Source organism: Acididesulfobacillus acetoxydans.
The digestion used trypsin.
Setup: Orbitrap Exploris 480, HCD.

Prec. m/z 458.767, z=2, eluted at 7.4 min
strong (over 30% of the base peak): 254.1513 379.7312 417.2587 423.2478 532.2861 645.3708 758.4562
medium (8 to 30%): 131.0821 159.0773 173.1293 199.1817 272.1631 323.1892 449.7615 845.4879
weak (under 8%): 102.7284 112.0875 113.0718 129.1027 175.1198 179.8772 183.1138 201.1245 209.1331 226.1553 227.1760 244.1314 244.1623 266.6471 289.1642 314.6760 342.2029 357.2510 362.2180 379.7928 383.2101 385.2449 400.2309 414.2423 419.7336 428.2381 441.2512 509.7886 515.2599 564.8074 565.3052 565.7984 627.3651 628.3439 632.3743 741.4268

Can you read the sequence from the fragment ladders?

For the precursor at m/z 458.767 in charge state 2+, the neutral mass is 915.519 Da.

Take water plus a proton (19.018) as the start and read the y series from the C-terminus:
y1 175.1198: +156.1020 = R
y2 289.1642: +114.0444 = N
y3 417.2587: +128.0945 = K
y4 532.2861: +115.0274 = D
y5 645.3708: +113.0847 = L/I
y6 758.4562: +113.0854 = L/I
y7 845.4879: +87.0317 = S
From the last y ion up to MH+: 71.04 = A

b ladder as read from the N-terminus, with a proton (1.007) as the base:
b2 159.0773: +158.0700 = a gap consistent with A + S, or G + T
b3 272.1631: +113.0858 = L/I
b4 385.2449: +113.0818 = L/I

The peptide comes out as ASLLDKNR, calculated mass 915.514 Da. The mass differences alone cannot distinguish L from I.

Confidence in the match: 99%
Identified fragments:
  112.0875 imm R-NH3
  131.0821 a2
  159.0773 b2
  173.1293 internal SL-CO
  175.1198 y1
  183.1138 internal SL-H2O
  199.1817 internal LL-CO
  201.1245 internal SL
  227.1760 internal LL
  244.1314 internal DK
  254.1513 b3-H2O
  266.6471 y4^2
  272.1631 b3
  289.1642 y2
  314.6760 y5-NH3^2
  323.1892 y5^2
  342.2029 internal LLD
  357.2510 a4
  379.7312 y6^2
  385.2449 b4
  400.2309 y3-NH3
  414.2423 y7-H2O^2
  417.2587 y3
  423.2478 y7^2
  449.7615 prec-H2O^2
  515.2599 y4-NH3
  532.2861 y4
  627.3651 y5-H2O
  628.3439 y5-NH3
  645.3708 y5
  741.4268 y6-NH3
  758.4562 y6
  845.4879 y7